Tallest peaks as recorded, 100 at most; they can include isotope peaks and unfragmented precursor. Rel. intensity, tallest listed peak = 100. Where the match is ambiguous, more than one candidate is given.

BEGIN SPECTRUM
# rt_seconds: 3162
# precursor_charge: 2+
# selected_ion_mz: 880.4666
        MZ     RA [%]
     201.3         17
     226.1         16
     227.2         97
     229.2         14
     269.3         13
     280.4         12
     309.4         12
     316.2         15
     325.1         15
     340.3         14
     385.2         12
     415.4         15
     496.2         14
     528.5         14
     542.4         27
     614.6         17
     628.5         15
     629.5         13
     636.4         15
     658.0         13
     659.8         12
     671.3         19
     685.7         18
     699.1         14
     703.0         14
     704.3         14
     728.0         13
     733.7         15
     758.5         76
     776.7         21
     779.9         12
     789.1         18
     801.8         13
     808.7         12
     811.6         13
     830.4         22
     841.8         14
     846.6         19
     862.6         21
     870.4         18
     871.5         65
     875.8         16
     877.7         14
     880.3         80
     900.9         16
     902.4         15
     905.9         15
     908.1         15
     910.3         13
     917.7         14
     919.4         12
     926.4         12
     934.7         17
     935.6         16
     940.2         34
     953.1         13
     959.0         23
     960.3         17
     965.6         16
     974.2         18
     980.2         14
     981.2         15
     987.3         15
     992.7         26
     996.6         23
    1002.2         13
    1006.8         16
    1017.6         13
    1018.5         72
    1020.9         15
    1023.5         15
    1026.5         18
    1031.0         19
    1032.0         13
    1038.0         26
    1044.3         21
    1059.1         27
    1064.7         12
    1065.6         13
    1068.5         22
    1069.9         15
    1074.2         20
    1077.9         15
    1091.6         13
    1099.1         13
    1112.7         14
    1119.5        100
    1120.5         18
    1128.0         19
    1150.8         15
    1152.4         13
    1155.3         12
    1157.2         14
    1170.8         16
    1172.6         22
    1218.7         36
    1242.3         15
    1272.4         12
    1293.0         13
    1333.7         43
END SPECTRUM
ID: LILSDVTFLSEGYFR
Match confidence: 0.99
Mass error: -0.3 ppm
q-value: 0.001
Neutral mass: 1758.919 Da
Marked peaks: 227.2 -> b2 | 340.3 -> b3 | 542.4 -> b5 or y4 | 671.3 -> y5 | 758.5 -> y6 | 1018.5 -> y8 | 1119.5 -> y9 | 1120.5 -> y9 isotope | 1218.7 -> y10 | 1333.7 -> y11

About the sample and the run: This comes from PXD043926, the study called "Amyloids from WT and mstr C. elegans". The origin of the sample is Caenorhabditis elegans. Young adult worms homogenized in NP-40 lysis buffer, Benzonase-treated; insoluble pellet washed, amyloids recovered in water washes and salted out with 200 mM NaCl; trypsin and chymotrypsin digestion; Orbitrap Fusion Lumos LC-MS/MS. Conditions of this sample: strain: N2; genotype: wild type; material: whole worms; time: young adult; extract: amyloid enrichment (water-recovered, NaCl-precipitated insoluble fraction). Proteolysis was carried out with trypsin. The mass spectrometer used was Orbitrap Fusion Lumos, with HCD as the fragmentation method. Fragment m/z values are accurate only to about 0.5.